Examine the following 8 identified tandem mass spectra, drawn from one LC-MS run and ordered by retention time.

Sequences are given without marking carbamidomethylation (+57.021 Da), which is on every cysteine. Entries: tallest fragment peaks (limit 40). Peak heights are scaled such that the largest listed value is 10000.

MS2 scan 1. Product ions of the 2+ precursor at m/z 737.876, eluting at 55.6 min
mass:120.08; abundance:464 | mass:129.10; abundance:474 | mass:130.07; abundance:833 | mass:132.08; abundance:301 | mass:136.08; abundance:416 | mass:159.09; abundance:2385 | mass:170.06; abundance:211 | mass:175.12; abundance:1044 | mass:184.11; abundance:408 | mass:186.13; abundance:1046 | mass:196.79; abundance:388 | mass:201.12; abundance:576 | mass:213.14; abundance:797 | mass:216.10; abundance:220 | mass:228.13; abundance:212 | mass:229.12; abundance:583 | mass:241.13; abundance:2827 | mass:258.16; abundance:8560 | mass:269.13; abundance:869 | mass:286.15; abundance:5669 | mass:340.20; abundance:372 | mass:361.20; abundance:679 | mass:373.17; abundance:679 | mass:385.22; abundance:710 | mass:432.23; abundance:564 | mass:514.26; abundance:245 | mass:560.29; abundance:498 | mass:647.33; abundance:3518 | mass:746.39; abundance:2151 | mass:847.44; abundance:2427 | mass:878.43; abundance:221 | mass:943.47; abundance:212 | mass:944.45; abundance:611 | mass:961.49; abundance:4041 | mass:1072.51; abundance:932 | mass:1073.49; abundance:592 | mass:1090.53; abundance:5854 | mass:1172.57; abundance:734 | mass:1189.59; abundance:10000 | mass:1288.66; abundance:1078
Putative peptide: WVVENTVSQAWR [secure]
Fragment assignments: 175.12 y1, 361.20 y2, 432.23 y3, 560.29 y4, 647.33 y5, 746.39 y6, 847.44 y7, 961.49 y8, 1090.53 y9, 1189.59 y10, 1288.66 y11, 286.15 b2, 385.22 b3, 514.26 b4, 943.47 y8-H2O, 944.45 y8-NH3, 1072.51 y9-H2O, 1172.57 y10-NH3, 258.16 a2, 201.12 internal TV, 216.10 internal NT, 229.12 internal VE, 159.09 W immonium

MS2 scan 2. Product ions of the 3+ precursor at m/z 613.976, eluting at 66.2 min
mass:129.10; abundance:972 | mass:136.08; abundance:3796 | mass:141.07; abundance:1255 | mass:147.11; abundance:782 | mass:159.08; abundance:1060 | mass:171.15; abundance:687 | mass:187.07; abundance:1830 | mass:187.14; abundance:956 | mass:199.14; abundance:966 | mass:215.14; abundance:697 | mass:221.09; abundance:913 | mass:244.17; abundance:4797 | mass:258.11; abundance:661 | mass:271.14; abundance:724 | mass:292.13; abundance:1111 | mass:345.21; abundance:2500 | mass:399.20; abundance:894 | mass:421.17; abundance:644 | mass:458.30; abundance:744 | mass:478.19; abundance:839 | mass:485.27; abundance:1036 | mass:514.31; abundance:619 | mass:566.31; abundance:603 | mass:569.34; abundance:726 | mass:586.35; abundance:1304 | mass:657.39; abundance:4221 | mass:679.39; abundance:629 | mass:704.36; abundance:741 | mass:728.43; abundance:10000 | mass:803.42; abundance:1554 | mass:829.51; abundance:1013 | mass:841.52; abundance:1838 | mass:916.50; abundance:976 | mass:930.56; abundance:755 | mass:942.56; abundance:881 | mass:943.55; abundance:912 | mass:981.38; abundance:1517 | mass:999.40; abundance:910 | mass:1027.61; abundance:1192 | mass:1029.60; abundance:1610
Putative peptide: ADAGYYGAETIAAQLTPK [secure]
Fragment assignments: 147.11 y1, 244.17 y2, 345.21 y3, 458.30 y4, 586.35 y5, 657.39 y6, 728.43 y7, 841.52 y8, 942.56 y9, 187.07 b2, 258.11 b3, 478.19 b5, 999.40 b10, 129.10 y1-H2O, 569.34 y5-NH3, 159.08 a2, 187.14 internal TI-CO, 215.14 internal TI, 221.09 internal GY, 271.14 internal AAQ, 292.13 internal AGY, 421.17 internal YGAE, 136.08 Y immonium

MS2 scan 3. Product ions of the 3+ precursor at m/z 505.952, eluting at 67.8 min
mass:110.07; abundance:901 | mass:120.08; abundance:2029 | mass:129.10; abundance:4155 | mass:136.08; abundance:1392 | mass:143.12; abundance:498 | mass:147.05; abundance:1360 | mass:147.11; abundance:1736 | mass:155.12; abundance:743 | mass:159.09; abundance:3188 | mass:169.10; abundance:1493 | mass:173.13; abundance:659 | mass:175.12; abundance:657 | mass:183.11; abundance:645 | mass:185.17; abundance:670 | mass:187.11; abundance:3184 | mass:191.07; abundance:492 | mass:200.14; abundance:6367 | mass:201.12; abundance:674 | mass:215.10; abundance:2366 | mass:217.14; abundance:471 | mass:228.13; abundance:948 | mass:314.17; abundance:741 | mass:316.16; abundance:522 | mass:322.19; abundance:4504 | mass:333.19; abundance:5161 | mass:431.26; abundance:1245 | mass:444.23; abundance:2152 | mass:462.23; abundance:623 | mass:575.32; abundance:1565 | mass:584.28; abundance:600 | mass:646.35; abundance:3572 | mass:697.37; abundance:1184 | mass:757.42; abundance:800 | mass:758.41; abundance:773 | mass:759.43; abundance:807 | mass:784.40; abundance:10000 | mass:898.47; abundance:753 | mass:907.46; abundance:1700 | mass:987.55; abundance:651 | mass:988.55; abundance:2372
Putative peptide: VDVSKDLLAIEWK [secure]
Fragment assignments: 147.11 y1, 333.19 y2, 462.23 y3, 575.32 y4, 646.35 y5, 759.43 y6, 987.55 y8, 215.10 b2, 314.17 b3, 129.10 y1-H2O, 316.16 y2-NH3, 444.23 y3-H2O, 187.11 a2, 159.09 W immonium

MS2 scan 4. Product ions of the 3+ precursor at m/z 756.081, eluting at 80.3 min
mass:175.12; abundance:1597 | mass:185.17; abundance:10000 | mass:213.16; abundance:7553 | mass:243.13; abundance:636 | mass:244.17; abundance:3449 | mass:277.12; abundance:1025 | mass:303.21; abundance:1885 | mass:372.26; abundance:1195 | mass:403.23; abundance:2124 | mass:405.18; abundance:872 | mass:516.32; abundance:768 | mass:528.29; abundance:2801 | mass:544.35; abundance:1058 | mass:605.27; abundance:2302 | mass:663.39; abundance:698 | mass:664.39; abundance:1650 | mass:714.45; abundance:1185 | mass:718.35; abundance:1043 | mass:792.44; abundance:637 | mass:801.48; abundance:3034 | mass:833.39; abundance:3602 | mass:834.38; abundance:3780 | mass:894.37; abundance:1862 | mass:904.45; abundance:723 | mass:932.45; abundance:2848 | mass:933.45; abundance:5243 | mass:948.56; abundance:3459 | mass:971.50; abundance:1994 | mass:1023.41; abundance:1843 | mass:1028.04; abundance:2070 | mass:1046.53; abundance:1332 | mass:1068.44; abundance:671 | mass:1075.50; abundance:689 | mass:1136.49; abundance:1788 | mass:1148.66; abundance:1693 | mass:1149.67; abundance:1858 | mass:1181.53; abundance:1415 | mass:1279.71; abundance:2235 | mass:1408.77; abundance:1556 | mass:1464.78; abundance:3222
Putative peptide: IVIGGFSQGGAMSLFSGLTAKPK [probable]
Fragment assignments: 244.17 y2, 372.26 y3, 544.35 y5, 714.45 y7, 801.48 y8, 948.56 y9, 1148.66 y11, 1279.71 y12, 1464.78 y15, 213.16 b2, 185.17 a2, 1149.67 y11 M+1

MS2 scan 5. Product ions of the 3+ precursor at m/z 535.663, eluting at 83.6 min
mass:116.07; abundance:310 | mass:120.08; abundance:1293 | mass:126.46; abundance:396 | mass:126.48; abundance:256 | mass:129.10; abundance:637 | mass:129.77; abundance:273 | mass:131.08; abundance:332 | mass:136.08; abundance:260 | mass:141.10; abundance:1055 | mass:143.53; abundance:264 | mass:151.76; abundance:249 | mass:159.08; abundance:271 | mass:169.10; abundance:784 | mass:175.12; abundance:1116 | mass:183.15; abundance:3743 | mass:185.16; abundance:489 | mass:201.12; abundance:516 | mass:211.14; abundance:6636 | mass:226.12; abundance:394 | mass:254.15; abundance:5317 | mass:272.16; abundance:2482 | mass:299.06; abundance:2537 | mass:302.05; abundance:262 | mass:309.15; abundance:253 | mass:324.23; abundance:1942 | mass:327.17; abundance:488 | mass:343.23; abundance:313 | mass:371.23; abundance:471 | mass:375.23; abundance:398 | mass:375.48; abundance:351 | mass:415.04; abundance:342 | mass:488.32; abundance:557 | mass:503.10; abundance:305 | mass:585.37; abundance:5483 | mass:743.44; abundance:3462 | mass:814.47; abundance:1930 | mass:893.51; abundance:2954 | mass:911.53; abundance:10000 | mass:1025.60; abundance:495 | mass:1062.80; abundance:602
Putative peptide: ASLVPLLPAGTPLTVR [secure]
Fragment assignments: 175.12 y1, 375.23 y3, 488.32 y4, 585.37 y5, 743.44 y7, 814.47 y8, 911.53 y9, 159.08 b2, 272.16 b3, 371.23 b4, 893.51 y9-H2O, 254.15 b3-H2O, 131.08 a2, 343.23 a4, 141.10 internal PA-CO, 169.10 internal PA, 183.15 internal PL-CO, 201.12 internal SL, 211.14 internal PL, 226.12 internal PAG, 324.23 internal PLL, 327.17 internal PAGT

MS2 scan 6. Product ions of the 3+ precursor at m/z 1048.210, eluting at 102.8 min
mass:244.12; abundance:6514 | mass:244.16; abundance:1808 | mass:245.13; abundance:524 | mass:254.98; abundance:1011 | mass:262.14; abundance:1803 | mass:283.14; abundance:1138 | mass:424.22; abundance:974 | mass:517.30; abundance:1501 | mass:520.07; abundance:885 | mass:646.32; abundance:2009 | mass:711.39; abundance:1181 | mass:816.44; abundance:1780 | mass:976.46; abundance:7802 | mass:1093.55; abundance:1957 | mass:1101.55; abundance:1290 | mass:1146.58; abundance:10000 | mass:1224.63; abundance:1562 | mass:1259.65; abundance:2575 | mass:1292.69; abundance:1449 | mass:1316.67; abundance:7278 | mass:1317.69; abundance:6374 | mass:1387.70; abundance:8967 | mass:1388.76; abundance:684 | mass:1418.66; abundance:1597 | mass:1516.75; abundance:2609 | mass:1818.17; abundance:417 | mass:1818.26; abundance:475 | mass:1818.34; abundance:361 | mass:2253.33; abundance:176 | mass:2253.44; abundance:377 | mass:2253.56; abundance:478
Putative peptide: FPPRQPASETLLTSTEAGLVACALDALADK [probable]
Fragment assignments: 262.14 y2, 517.30 y5, 816.44 y8, 976.46 y9, 1146.58 y11, 1259.65 y12, 1316.67 y13, 1387.70 y14, 1516.75 y15, 245.13 b2, 1224.63 b11, 244.12 y2-H2O, 1093.55 b10-H2O

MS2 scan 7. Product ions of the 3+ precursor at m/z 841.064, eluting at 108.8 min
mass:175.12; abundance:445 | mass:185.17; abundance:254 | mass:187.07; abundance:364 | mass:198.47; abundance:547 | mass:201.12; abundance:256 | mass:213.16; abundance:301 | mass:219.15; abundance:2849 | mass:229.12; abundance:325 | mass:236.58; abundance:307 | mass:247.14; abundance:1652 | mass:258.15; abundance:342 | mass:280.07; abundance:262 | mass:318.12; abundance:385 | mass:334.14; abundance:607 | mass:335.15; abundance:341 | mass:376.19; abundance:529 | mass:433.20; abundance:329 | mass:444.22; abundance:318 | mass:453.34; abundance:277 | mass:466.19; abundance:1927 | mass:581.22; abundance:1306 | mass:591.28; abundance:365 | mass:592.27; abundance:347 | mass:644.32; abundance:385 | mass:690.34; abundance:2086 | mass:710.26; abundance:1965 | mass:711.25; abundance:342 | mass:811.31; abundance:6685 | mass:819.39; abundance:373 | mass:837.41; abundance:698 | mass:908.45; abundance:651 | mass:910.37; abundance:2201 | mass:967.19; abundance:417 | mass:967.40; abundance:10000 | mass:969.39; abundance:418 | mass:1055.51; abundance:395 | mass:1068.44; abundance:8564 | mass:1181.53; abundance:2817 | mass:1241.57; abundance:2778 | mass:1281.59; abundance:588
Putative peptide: FVEASGVFAFGEVLTGVTEDMCR [secure]
Fragment assignments: 175.12 y1, 335.15 y2, 466.19 y3, 581.22 y4, 710.26 y5, 811.31 y6, 910.37 y7, 967.40 y8, 1068.44 y9, 1181.53 y10, 247.14 b2, 376.19 b3, 591.28 b6, 690.34 b7, 837.41 b8, 908.45 b9, 1055.51 b10, 1241.57 b12, 318.12 y2-NH3, 819.39 b8-H2O, 219.15 a2, 185.17 internal VL-CO, 187.07 internal GE, 201.12 internal VT, 213.16 internal VL, 229.12 internal VE, 258.15 internal TGV, 334.14 internal FGE, 433.20 internal FGEV

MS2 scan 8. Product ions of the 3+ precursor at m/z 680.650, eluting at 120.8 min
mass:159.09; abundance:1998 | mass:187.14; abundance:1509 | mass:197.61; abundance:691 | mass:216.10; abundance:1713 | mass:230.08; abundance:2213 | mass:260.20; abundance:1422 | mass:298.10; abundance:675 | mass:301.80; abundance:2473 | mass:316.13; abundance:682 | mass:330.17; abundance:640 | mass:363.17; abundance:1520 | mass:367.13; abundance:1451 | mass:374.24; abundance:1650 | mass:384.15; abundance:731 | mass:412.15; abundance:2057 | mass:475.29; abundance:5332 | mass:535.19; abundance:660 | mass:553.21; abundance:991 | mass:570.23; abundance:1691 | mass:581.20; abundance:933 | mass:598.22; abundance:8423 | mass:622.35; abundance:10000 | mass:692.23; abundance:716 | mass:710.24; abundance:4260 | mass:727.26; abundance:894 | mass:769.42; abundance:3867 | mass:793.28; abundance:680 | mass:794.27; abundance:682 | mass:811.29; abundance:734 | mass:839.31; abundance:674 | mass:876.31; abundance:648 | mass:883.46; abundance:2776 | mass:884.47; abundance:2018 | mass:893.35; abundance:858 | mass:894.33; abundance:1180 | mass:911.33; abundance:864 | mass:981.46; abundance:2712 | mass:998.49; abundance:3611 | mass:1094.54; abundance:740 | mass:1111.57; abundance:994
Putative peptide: [-17.0265]-QADNWETTLDNFFTNIK [secure]
Fragment assignments: 260.20 y2, 374.24 y3, 475.29 y4, 622.35 y5, 769.42 y6, 883.46 y7, 998.49 y8, 1111.57 y9, 298.10 b3, 412.15 b4, 598.22 b5, 727.26 b6, 981.46 y8-NH3, 1094.54 y9-NH3, 581.20 b5-NH3, 710.24 b6-NH3, 811.29 b7-NH3, 384.15 a4, 570.23 a5, 216.10 internal TN, 230.08 internal DN, 316.13 internal WE, 363.17 internal FTN, 159.09 W immonium

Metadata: The material is from Sordaria macrospora. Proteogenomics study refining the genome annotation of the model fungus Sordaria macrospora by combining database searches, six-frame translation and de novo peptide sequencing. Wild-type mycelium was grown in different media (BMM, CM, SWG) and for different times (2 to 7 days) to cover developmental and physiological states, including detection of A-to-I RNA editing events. The sample: strain: R19027 (wild type); genotype: wild type; genome: PRJNA391581; material: mycelium; time: 7 days; medium: BMM liquid medium; method: trypsin digestion, pH 8. Digestion protease: trypsin.